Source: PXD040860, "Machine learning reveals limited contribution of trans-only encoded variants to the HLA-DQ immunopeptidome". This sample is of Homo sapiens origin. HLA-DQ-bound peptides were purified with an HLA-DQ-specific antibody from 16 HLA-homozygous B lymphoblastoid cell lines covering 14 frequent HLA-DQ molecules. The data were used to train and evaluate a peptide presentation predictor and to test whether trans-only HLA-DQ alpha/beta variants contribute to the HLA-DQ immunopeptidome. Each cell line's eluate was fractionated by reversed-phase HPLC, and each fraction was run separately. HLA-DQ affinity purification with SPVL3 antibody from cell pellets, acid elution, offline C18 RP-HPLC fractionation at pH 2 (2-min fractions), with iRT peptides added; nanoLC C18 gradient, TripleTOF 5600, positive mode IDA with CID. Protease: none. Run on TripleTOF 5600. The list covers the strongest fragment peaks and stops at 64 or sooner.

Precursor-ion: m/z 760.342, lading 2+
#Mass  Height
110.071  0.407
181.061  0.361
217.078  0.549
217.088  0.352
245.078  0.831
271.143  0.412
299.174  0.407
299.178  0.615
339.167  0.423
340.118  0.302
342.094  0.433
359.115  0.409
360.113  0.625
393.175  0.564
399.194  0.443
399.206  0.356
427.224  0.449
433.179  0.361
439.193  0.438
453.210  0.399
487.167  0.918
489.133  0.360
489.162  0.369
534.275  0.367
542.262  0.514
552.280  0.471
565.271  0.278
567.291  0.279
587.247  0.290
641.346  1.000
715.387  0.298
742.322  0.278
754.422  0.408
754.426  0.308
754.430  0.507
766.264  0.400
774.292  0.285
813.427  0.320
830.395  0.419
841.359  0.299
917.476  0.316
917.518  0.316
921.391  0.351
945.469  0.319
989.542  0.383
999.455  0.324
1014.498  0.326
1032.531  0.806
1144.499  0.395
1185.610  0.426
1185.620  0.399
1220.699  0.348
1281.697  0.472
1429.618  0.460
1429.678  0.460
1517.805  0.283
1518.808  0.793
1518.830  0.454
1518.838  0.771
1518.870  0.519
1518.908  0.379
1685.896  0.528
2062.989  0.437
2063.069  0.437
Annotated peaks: 641.346 (y6), 245.078 (b2), 1032.531 (y9), 360.113 (b3), 217.078 (a2), 542.262 (y5), 427.224 (y4), 439.193 (int(VDHS)), 342.094 (b3-H2O), 754.422 (y7), 110.071 (imm(H)), 766.264 (b6), 453.210 (int(DHSI)), 1014.498 (y9-H2O), 917.476 (y8)
Peptide: DEDQDYIVDHSIA, confident, 99%
PTMs: none
Matched intensity: 28%
Backbone bonds with an ion: 8 of 12
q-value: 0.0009
Species: Homo sapiens